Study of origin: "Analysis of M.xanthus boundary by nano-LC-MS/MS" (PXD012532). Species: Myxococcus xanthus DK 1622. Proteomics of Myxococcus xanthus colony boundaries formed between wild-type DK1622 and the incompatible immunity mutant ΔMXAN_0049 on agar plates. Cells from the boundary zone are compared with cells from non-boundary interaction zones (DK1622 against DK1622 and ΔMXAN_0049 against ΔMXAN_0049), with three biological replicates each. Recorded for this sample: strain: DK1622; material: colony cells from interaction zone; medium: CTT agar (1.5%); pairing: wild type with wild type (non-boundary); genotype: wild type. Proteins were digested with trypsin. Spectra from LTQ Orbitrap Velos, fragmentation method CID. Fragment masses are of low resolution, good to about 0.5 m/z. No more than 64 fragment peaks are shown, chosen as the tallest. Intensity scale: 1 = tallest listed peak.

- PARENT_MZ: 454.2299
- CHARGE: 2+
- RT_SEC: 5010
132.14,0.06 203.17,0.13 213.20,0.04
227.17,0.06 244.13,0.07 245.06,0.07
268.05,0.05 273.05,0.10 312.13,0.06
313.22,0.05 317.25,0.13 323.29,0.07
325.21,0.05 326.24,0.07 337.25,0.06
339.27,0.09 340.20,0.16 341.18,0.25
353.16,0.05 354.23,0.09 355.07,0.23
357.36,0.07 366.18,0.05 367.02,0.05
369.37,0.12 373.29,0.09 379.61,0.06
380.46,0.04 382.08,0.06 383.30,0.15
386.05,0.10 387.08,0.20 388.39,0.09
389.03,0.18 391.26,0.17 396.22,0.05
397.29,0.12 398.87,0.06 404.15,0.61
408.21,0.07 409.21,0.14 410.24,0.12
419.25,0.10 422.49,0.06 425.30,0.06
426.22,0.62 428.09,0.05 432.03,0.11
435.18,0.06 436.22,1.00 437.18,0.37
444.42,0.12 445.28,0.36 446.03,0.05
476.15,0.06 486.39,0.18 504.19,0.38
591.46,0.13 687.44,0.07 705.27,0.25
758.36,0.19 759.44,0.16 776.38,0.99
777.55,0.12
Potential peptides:
1) EFNISNAL (0.99)
PTMs: none; Precursor error: +0.6 ppm; Explained intensity: 38%; Bonds covered: 5 of 7; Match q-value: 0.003; Peptide ends: one end was not made by the enzyme; Order taken from the database: E1-N3
Peak assignments:
ion	m/z
y1	132.14
y2	203.17
y3	317.25
b3-H2O	373.29
b3	391.26
y4	404.15
p-H2O^2+	445.28
b4-H2O	486.39
b4	504.19
b5	591.46
b6-H2O	687.44
b6	705.27
b7-H2O	758.36
b7	776.38
b7 iso1	777.55